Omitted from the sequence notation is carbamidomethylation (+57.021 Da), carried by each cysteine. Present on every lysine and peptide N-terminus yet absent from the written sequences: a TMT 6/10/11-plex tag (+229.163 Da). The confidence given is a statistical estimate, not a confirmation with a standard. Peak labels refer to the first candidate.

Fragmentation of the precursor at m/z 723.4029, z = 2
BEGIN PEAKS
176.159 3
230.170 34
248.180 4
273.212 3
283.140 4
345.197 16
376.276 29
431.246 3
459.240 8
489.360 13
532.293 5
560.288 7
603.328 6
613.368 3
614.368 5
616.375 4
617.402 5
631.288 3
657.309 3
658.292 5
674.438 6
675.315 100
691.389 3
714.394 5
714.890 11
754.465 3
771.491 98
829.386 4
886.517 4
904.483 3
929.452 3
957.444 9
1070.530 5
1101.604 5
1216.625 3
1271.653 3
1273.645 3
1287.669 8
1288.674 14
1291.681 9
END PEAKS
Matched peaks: 376.28 y1+ | 489.36 y2+ | 674.44 y4+ | 771.49 y5+ | 886.52 y6+ | 1101.60 y8+ | 345.20 b1+ | 459.24 b2+ | 560.29 b3+ | 675.32 b4+ | 829.39 b6+ | 957.44 b7+ | 1070.53 b8+ | 754.47 y5-NH3+ | 657.31 b4-H2O+ | 658.29 b4-NH3+ | 431.25 a2+ | 532.29 a3+ | 929.45 a7+ | 714.39 p-H2O++ | 714.89 p-NH3++ | 283.14 internal PGQ | 230.17 tag ion
Sequence: DNTDPGQLK
Assignment confidence: near certain, 99%
Modified residues: only the fixed ones | Molecular formula: C56[13C]8H106N14[15N]2O21 | Mass error: -1.0 ppm | Explained intensity: 83% | Backbone bonds with an ion: 8 of 8 | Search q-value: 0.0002 | Organism: Mus musculus | Precursor neutral mass: 1444.791 Da | Order taken from the database: none

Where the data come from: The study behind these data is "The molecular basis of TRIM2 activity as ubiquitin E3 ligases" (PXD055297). Species in the dataset: Homo sapiens and Mus musculus. Conditions of this sample: method: TMT isobaric labelling, high pH reversed-phase fractionation, nanoLC-MS/MS DDA; fraction: fraction 7. Proteins were cut into peptides with trypsin. Fragmentation by HCD.